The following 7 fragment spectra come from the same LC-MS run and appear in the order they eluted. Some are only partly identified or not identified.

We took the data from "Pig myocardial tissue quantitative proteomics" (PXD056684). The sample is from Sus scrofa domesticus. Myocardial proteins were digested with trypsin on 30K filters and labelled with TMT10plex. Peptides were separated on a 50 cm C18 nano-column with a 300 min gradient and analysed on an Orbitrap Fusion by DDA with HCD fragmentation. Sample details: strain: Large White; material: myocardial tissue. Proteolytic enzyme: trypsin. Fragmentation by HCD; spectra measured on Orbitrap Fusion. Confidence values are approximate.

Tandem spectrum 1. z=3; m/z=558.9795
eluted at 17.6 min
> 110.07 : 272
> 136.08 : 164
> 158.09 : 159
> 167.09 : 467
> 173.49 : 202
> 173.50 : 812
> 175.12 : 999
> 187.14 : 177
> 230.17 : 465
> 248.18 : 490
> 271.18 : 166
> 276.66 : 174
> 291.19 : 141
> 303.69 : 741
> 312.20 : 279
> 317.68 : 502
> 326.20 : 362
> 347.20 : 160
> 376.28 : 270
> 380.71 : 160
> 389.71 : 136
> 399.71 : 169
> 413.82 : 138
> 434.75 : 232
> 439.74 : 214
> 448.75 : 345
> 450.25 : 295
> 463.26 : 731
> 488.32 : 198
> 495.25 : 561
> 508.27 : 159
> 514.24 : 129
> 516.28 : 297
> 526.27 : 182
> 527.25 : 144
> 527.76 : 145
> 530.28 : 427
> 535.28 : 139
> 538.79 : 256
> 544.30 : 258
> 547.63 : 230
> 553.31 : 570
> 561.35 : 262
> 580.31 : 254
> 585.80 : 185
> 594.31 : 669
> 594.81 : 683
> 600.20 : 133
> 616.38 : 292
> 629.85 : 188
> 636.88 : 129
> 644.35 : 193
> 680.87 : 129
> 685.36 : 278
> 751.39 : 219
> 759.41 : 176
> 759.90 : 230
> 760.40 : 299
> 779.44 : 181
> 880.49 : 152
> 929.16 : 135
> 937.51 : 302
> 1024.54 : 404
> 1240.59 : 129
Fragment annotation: 175.12: y1 +R | 488.32: y4 +VTL | 616.38: y5 +Q | 779.44: y6 +Y | 880.49: y7 +T | 937.51: y8 +G | 1024.54: y9 +S | 326.20: b3++ +[TMT6plex]-RAH[Carbamidomethyl] | 448.75: b6++ +SGT | 530.28: b7++ +Y | 594.31: b8++ +Q | 158.09: y1-NH3 | 271.18: y2-NH3 | 317.68: b3-NH3++ | 389.71: b5-NH3++ | 439.74: b6-H2O++ | 585.80: b8-NH3++ | 685.36: b10-H2O++ | 553.31: parent-NH3+++ | 110.07: immonium H | 136.08: immonium Y | 230.17: cleaved tag | 594.81: b8++ 13C
Interpretation: [TMT6plex]-RAH[Carbamidomethyl]SGTYQVTLR
Confidence in the match: 70%

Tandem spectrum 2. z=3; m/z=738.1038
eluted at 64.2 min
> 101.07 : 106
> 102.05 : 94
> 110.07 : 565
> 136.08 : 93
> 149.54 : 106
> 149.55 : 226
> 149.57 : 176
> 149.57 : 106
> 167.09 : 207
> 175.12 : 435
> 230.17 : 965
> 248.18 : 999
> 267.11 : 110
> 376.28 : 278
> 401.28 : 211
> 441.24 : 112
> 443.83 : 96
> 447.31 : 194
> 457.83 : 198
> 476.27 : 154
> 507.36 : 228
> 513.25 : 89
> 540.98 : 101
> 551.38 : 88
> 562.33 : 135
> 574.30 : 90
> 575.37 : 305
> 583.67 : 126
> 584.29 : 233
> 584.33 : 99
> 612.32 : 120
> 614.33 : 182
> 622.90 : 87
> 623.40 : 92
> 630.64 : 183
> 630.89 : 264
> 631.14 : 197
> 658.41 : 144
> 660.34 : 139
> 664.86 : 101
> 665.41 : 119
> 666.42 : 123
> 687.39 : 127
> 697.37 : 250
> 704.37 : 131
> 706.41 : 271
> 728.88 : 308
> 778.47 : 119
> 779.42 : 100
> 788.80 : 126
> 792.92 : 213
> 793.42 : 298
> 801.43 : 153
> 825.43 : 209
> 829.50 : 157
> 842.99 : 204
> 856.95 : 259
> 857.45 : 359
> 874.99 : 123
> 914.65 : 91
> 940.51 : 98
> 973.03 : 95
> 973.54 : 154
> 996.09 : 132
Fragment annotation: 376.28: y1 +K[TMT6plex] | 447.31: y2 +A | 575.37: y4 +GA | 401.28: b3++ +[TMT6plex]-K[TMT6plex]IT | 914.65: b4 +L | 457.83: b4++ | 507.36: b5++ +V | 622.90: b8++ +SSG | 666.42: b9++ +S | 658.41: y5-CH4SO | 230.17: cleaved tag | 623.40: b8++ 13C
Interpretation: [TMT6plex]-K[TMT6plex]ITLVSSGSGTM[Oxidation]GAAK[TMT6plex] at M+1
Confidence in the match: 99%

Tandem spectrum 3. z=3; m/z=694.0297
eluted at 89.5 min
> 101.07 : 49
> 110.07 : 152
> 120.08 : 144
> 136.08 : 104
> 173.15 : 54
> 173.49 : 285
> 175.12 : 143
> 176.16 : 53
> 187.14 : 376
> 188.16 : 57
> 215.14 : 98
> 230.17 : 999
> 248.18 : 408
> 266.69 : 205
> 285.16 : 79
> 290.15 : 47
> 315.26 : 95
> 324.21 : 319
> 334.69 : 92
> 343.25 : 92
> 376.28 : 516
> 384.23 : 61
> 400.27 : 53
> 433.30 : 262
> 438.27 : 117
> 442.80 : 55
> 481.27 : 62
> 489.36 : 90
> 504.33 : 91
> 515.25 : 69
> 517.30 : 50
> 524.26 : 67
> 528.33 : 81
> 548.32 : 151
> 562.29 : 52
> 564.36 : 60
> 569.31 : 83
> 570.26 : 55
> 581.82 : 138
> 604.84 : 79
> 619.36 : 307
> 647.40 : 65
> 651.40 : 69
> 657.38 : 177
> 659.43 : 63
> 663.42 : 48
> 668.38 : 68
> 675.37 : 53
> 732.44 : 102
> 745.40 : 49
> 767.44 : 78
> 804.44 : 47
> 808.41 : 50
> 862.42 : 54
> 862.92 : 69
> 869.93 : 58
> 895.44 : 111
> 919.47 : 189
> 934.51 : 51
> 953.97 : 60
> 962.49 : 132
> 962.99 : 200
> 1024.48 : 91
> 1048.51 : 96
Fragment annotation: 376.28: y1 +K[TMT6plex] | 504.33: y2 +Q | 651.40: y3 +F | 438.27: b2 +[TMT6plex]-AH | 569.31: b3 +M | 285.16: b3++ | 668.38: b4 +V | 334.69: b4++ | 767.44: b5 +V | 384.23: b5++ | 934.51: b7-H2O | 101.07: immonium Q | 110.07: immonium H | 120.08: immonium F | 230.17: cleaved tag
Interpretation: [TMT6plex]-AHMVVANTMEDFQK[TMT6plex] at M+1
Confidence in the match: 99%

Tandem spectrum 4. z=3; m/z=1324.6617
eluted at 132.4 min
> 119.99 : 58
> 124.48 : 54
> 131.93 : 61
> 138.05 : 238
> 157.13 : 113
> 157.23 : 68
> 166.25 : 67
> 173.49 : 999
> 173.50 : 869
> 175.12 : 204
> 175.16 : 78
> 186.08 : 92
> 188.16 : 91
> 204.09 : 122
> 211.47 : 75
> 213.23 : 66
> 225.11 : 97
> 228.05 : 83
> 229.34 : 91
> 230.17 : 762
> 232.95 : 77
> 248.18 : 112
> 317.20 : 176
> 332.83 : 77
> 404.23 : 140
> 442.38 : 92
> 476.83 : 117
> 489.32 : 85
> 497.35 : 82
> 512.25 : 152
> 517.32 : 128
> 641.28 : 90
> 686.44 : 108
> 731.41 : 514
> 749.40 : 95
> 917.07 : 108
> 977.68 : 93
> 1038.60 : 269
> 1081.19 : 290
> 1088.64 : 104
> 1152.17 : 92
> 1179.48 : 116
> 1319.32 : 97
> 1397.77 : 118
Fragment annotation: 175.12: y1 +R | 512.25: y4 +YSS | 641.28: y5 +E | 1179.48: y9 | 317.20: b1 +[TMT6plex]-S | 404.23: b2 +S | 517.32: b3 +L | 731.41: b5 +VD | 1038.60: b13++ | 1152.17: b15++ +QV | 489.32: a3 | 230.17: cleaved tag
Interpretation: [TMT6plex]-SSLVDK[TMT6plex]PFAAK[TMT6plex]EDQVLC[Carbamidomethyl]TDC[Carbamidomethyl]YSQEYSSR at M+1
Confidence in the match: 90%

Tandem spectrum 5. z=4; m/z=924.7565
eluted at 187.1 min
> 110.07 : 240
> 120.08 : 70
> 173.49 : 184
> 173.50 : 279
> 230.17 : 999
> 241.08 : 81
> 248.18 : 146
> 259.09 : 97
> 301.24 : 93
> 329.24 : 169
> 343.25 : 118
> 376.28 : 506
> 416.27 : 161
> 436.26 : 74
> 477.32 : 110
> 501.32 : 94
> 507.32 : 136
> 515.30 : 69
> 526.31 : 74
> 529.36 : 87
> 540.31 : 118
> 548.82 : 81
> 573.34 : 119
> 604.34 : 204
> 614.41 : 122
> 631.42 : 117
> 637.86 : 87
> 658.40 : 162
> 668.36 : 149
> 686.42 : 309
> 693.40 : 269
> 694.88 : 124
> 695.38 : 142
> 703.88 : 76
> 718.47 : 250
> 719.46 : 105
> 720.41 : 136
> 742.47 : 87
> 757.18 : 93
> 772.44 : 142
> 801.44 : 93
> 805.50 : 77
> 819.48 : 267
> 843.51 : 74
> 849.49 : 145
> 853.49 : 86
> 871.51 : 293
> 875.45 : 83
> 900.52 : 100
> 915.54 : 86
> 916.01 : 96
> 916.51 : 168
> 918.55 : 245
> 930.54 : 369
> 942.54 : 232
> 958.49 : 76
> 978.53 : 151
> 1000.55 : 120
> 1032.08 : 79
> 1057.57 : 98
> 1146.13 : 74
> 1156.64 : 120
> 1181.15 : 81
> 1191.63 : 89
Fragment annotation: 376.28: y1 +K[TMT6plex] | 477.32: y2 +T | 805.50: y5 +NTL | 631.42: y7++ +K[TMT6plex]V | 853.49: y11++ | 1181.15: y17++ | 501.32: b2 +[TMT6plex]-K[Lactyl]A | 614.41: b3 +L | 742.47: b4 +Q | 871.51: b5 +E | 436.26: b5++ | 942.54: b6 +A | 540.31: b7++ +H | 604.34: b8++ +Q | 668.36: b9++ +Q | 703.88: b10++ +A | 875.45: b13++ +LDD | 694.88: b10-H2O++ | 843.51: a5 | 110.07: immonium H | 230.17: cleaved tag | 695.38: b10-H2O++ 13C
Interpretation: [TMT6plex]-K[Lactyl]ALQEAHQQALDDLQAEEDK[TMT6plex]VNTLTK[TMT6plex]
Confidence in the match: 75%

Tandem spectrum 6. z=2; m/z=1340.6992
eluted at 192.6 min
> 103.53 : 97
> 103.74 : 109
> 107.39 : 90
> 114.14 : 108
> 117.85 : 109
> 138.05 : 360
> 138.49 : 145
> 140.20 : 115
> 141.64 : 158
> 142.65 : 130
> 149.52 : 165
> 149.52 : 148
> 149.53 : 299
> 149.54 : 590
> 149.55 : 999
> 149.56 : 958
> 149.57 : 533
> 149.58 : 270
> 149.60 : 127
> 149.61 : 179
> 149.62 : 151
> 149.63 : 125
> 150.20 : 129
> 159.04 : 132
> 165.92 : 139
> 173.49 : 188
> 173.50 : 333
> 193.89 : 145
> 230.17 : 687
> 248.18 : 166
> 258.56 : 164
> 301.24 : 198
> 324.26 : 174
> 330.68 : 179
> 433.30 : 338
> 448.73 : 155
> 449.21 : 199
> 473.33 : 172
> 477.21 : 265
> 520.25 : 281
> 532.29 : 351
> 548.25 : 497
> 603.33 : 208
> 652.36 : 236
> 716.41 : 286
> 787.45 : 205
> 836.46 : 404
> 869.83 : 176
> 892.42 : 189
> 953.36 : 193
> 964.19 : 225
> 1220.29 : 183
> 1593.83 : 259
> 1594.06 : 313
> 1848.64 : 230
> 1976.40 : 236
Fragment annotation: 532.29: b3 +[TMT6plex]-SSQ | 603.33: b4 +A | 716.41: b5 +L | 787.45: b6 +A | 230.17: cleaved tag
Interpretation: [TMT6plex]-SSQALAFEPSAGIFVGNAGATGLER at M+1
Confidence in the match: 60%

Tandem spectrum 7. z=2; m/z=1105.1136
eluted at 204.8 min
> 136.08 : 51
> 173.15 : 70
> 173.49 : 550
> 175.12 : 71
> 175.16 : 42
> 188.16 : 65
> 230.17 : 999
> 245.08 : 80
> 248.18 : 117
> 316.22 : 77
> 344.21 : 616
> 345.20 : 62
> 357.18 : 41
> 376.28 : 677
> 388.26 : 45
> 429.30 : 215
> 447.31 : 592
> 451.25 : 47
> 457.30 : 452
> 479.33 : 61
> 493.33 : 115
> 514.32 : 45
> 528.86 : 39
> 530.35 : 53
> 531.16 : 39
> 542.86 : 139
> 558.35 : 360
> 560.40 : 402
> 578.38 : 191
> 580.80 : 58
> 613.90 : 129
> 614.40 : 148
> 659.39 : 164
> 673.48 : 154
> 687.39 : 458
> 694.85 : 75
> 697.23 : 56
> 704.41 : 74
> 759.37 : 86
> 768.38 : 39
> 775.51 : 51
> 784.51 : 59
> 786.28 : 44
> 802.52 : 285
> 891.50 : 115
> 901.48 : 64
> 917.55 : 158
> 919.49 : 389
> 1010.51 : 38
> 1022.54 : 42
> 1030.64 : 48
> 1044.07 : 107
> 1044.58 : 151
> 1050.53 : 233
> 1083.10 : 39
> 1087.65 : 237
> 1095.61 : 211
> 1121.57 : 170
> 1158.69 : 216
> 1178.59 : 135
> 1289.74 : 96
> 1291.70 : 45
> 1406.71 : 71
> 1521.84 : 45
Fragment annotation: no assignments
Interpretation: unidentified